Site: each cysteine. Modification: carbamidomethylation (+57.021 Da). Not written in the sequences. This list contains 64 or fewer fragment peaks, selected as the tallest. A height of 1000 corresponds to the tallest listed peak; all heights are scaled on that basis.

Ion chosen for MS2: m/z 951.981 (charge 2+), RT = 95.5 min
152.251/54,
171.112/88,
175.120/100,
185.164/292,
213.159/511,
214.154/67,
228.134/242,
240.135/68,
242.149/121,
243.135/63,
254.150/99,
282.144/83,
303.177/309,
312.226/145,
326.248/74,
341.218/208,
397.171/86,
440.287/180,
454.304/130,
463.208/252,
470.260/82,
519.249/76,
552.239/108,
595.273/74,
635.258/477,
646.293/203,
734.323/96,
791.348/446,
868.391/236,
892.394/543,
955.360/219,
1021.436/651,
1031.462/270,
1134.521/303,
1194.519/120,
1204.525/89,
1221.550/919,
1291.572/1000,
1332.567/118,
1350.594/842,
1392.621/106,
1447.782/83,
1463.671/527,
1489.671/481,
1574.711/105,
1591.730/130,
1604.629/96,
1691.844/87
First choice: VLVQLESLETGVGDQCR
Estimated confidence: near certain
Next best: none
Modifications: only the fixed ones | Formula: C79H135N23O29S | Calculated mass: 1901.9517 Da | Backbone bonds with an ion: 13 of 16 | Source protein: Plexin-B3 (PLXNB3, Q9ULL4) | Observed mass: 1901.947 Da
Fragment assignments: y1 +R 175.12, y3 +QC 463.21, y5 +GD 635.26, y6 +V 734.32, y7 +G 791.35, y8 +T 892.39, y9 +E 1021.44, y10 +L 1134.52, y11 +S 1221.55, y12 +E 1350.59, y13 +L 1463.67, y14 +Q 1591.73, b2 +VL 213.16, b3 +V 312.23, b4 +Q 440.29, y11-NH3 1204.53, y12-H2O 1332.57, y14-NH3 1574.71, a2 185.16, internal QL-CO 214.15, internal VQ 228.13, internal QL 242.15, internal LE 243.14, internal LVQ 341.22, internal LVQL 454.30, internal VQLE 470.26
Probably co-isolated: EGIDPTPYYWYTDQR, 2+, precursor 952.43. Ions: y2 303.18, y4 519.25, y6 868.39, y7 1031.46, y8 1194.52, y9 1291.57, y10 1392.62, y11 1489.67

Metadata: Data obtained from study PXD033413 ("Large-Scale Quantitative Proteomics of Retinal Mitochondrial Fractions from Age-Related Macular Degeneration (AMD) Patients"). Origin (species): Homo sapiens. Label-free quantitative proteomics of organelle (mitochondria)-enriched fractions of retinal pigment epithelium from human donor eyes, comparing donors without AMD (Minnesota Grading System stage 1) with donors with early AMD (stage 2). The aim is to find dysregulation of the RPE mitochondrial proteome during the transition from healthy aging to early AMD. Digestion of the proteins employed trypsin. The instrument used was Orbitrap Fusion Lumos.